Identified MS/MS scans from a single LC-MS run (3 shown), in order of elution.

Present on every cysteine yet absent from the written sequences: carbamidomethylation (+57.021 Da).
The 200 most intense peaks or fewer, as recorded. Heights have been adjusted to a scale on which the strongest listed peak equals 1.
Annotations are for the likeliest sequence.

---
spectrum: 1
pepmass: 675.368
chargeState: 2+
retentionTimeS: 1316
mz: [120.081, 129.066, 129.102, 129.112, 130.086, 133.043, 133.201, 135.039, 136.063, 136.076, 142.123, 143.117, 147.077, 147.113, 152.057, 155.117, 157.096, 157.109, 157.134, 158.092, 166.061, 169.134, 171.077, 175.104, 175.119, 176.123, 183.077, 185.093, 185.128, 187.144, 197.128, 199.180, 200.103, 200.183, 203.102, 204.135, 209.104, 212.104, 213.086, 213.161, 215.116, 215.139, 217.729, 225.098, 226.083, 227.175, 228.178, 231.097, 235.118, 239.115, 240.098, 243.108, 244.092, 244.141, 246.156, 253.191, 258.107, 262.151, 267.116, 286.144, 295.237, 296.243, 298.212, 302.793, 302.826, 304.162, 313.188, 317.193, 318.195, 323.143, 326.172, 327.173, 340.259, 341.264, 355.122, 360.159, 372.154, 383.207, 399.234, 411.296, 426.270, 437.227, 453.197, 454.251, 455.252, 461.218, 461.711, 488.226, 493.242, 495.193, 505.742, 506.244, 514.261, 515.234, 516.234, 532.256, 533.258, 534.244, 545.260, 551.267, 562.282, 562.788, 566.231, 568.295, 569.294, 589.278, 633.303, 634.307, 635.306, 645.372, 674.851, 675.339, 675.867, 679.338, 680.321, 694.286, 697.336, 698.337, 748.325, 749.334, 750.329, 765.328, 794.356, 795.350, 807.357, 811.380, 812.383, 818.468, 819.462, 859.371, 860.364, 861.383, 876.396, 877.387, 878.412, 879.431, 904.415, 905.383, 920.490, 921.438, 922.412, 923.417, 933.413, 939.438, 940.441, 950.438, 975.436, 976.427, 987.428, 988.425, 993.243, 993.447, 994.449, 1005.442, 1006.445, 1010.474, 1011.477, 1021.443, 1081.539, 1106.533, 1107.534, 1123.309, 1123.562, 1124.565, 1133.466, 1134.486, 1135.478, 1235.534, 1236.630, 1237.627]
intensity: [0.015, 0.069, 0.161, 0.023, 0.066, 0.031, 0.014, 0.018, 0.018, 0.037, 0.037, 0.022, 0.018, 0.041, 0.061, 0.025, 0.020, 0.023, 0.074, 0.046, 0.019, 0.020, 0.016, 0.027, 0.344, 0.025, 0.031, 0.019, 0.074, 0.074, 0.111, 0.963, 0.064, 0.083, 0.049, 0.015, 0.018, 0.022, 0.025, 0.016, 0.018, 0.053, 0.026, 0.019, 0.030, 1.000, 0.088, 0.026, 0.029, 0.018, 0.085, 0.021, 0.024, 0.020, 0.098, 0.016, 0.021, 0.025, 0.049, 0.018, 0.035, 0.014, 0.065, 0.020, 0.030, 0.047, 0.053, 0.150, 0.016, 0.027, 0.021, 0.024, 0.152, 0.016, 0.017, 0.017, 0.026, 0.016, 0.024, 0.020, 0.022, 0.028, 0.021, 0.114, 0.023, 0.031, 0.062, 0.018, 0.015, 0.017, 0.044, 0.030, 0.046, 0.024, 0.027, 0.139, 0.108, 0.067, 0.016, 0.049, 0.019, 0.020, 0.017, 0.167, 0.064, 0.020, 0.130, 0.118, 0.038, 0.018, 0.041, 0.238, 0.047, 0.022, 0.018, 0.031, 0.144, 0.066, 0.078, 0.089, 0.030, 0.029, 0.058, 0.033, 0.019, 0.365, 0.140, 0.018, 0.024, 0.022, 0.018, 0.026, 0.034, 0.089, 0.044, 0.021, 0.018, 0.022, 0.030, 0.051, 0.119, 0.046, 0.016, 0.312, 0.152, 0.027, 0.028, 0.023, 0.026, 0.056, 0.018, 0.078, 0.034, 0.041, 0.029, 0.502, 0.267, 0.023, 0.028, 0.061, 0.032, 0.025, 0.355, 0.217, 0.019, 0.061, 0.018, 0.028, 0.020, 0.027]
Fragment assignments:
ion	m/z
y1	175.119
y2	246.156
y3	317.193
y4	454.251
y5	568.295
y6	697.336
y7	811.380
y8	939.438
y9	1010.474
y9^2	505.742
y10	1123.562
y10^2	562.282
b2	227.175
b3	340.259
b4	411.296
y1-18	157.109
y1-17	158.092
y4-17	437.227
y5-17	551.267
y7-17	794.356
y8-17	922.412
y8-18^2	461.218
y8-17^2	461.711
y9-17	993.447
y10-17	1106.533
a2	199.180
internal LA-28	157.134
internal LA	185.128
internal AQ	200.103
internal HA	209.104
internal NE-18	226.083
internal QN	243.108
internal NE	244.092
internal LLA	298.212
internal LAQ	313.188
internal LLAQ	426.270
internal NENH	495.193
imm(R)	129.112
y1 13C	176.123
a2 13C	200.183
b2 13C	228.178
y3 13C	318.195
b3 13C	341.264
y4 13C	455.252
y9^2 13C	506.244
y10^2 13C	562.788
y5 13C	569.294
y6 13C	698.337
y7 13C	812.383
y8-17 13C	923.417
y8 13C	940.441
y9-17 13C	994.449
y9 13C	1011.477
y10-17 13C	1107.534
y10 13C	1124.565
Potential peptides:
1. ILLAQNENHAAR [99%]
Elemental formula: C57H96N20O18 | Explained intensity: 62% | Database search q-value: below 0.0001 | Source protein: Porphyrin biosynthesis protein (hemY, B4F1X0) | Order not shown by the fragments: none

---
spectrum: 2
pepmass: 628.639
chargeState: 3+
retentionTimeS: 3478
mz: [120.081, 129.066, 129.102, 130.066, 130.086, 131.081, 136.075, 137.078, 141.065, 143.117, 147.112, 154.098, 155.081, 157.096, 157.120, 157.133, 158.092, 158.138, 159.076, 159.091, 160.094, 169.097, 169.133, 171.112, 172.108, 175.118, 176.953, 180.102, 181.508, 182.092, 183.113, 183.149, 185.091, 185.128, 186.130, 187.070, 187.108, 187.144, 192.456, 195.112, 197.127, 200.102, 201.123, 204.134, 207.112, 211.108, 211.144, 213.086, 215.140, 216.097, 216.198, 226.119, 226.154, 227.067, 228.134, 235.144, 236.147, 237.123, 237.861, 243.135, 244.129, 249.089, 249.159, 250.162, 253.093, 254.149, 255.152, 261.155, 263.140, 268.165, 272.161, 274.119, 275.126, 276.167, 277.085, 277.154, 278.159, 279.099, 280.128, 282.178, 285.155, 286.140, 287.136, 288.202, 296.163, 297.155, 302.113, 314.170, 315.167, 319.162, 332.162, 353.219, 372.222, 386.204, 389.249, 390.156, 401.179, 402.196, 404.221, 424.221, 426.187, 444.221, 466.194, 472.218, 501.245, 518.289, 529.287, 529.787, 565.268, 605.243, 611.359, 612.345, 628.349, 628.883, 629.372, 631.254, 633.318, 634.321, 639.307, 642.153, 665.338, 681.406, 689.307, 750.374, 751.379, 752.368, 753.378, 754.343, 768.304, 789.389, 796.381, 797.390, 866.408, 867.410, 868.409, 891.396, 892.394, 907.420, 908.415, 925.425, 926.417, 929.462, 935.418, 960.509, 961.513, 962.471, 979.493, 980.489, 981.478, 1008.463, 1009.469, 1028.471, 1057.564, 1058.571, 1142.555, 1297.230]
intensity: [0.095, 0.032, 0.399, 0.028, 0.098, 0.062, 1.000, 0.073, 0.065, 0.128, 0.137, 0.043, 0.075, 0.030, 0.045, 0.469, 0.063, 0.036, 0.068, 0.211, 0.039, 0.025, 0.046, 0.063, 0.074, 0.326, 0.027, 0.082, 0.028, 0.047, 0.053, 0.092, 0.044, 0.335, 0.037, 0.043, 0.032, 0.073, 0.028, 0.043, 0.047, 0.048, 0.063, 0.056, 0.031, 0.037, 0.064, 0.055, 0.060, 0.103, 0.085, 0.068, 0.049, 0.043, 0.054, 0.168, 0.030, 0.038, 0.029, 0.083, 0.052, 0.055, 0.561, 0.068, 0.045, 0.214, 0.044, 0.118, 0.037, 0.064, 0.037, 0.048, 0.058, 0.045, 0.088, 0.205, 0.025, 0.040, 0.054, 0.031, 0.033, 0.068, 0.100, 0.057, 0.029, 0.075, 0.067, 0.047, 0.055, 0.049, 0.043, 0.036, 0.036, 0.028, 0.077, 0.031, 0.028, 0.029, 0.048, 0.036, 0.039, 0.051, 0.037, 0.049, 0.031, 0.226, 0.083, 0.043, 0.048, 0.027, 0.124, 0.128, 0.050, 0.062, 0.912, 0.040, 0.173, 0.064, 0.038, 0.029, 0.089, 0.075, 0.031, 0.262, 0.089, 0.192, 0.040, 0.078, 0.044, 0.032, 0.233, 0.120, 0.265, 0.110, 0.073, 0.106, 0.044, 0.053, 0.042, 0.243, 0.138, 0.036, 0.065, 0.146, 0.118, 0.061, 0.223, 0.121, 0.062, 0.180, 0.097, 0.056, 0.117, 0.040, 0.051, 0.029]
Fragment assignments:
ion	m/z
y1	147.112
y2	261.155
y2^2	131.081
y3	424.221
y5	639.307
y6	754.343
y7	891.396
b2	159.076
b3	272.161
y1-18	129.102
y1-17	130.086
y2-17	244.129
b2-18	141.065
b3-18	254.149
imm(Y)	136.075
imm(W)	159.091
imm(Y) 13C	137.078
imm(W) 13C	160.094
b3-18 13C	255.152
y7 13C	892.394
Potential peptides:
1. GTIAVDWIHHDSQYNK [90%]
Elemental formula: C84H122N24O26 | Explained intensity: 20% | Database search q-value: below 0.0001 | Source protein: LPS-assembly protein LptD (imp, B4F2H9) | Order not shown by the fragments: G1-T2, A4-H9, S12-Q13
Probably co-isolated: LYLNSFNQTR/2 at m/z 628.32, with y1 175.118, y2 276.167, b2 277.154, y5 665.338, y6 752.368, y7 866.408, y8 979.493, b8 980.489, y9 1142.555

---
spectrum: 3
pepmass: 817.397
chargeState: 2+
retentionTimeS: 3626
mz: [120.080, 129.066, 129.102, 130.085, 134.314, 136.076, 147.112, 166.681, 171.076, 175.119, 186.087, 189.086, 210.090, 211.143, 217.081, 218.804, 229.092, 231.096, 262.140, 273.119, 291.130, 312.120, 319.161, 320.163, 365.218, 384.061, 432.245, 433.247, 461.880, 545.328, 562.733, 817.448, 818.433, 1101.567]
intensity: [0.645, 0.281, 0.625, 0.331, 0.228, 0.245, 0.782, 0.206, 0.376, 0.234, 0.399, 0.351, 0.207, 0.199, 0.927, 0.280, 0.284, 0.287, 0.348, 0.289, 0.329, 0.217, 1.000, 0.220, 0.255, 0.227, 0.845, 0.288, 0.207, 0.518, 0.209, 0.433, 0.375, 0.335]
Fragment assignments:
ion	m/z
y1	147.112
y2	262.140
y3	319.161
y4	432.245
y5	545.328
b2	217.081
y1-18	129.102
y1-17	130.085
a2	189.086
internal GQ	186.087
internal NN	229.092
y3 13C	320.163
y4 13C	433.247
Potential peptides:
1. TDGQMTNNNLLLGDK [90%]
Elemental formula: C66H112N20O26S | Explained intensity: 53% | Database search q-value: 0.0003 | Source protein: Subunit of cysteine desulfurase activator complex (sufD, B4EX48) | Order not shown by the fragments: T1-D2, G3-L10

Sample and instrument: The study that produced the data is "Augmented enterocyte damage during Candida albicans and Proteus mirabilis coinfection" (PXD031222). The study covers Candida albicans and Proteus mirabilis HI4320. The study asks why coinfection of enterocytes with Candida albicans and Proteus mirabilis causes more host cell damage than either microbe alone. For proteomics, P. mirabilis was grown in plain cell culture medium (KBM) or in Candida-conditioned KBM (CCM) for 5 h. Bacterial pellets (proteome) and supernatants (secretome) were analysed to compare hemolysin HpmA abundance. Recorded for this sample: strain: HI4320; medium: KBM cell culture medium; treatment: none (unconditioned medium); time: 5 h. Digestion enzyme: trypsin. Instrument: Q Exactive HF.